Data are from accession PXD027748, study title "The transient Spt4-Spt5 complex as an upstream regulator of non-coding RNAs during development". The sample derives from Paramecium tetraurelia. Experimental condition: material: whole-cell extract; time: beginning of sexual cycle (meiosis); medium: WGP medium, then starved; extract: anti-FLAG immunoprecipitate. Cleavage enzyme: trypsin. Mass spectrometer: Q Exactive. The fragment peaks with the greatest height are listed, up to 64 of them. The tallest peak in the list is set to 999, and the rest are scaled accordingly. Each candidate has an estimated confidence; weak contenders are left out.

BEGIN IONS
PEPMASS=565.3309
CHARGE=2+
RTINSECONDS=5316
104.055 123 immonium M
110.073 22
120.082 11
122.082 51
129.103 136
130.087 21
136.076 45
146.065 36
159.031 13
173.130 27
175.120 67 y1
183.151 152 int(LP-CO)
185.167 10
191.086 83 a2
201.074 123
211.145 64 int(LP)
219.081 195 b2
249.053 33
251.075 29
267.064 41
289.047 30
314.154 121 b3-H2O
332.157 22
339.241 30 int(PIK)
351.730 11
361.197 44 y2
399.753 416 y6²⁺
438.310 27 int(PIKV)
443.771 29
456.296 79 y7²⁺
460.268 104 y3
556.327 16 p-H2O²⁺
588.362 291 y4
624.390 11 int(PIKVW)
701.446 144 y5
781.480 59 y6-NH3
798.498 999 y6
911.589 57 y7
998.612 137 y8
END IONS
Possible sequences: {"MSLPIKVWR": "99%"}
Formula: C53H88N14O11S | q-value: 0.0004 | Measured neutral mass: 1128.647 Da | Order not fixed by the main ion series: none